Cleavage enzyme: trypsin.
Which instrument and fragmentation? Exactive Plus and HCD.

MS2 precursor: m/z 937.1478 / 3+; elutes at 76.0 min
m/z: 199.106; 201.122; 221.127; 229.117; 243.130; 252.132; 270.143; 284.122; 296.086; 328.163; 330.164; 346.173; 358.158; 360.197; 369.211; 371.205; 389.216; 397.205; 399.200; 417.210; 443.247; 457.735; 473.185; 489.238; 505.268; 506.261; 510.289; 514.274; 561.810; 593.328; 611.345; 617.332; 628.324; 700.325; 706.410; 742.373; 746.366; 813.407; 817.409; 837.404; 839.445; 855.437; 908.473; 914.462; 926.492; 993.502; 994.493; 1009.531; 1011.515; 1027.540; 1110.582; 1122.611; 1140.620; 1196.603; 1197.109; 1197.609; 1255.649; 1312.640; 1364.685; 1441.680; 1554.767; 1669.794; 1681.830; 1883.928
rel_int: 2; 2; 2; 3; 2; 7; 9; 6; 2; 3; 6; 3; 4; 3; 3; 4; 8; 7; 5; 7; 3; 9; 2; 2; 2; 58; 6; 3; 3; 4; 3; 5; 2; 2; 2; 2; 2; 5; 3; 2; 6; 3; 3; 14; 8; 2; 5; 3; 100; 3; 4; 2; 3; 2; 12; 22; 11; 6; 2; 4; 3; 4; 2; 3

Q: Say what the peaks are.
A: 199.106 = internal PT, 201.122 = internal DI-CO, 229.117 = internal DI, 243.130 = internal LE, 252.132 = b3-H2O, 270.143 = b3, 284.122 = internal PAD, 328.163 = internal PTF-H2O, 330.164 = internal TLD, 346.173 = internal PTF, 358.158 = internal DLE, 360.197 = y3, 389.216 = a4, 397.205 = internal PADI, 399.200 = b4-H2O, 417.210 = b4, 443.247 = internal DIIT, 457.735 = y8^2, 473.185 = internal DLED, 489.238 = y4, 506.261 = y9^2, 510.289 = internal PADII, 617.332 = y5, 700.325 = b7, 813.407 = b8, 817.409 = y7, 908.473 = b9-H2O, 914.462 = y8, 926.492 = b9, 993.502 = y9-H2O, 994.493 = y9-NH3, 1009.531 = b10-H2O, 1011.515 = y9, 1027.540 = b10, 1110.582 = y10, 1122.611 = b11-H2O, 1140.620 = b11, 1197.109 = y22^2, 1197.609 = y11, 1255.649 = b12, 1312.640 = y12, 1441.680 = y13, 1554.767 = y14, 1669.794 = y15, 1681.830 = b16-H2O, 1883.928 = y17

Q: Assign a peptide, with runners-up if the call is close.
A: APTFPADIITLDLEDSVPPAEKENAR, 98%

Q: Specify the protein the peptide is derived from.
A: Citrate lyase (Moth_0400, Q2RLF5), residues 21 to 46.

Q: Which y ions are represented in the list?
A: y3, y4, y5, y7, y8, y9, y10, y11, y12, y13, y14, y15, y17 and y22.

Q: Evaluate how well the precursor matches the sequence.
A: The m/z calculates to 937.1467, so the error is +1.2 ppm.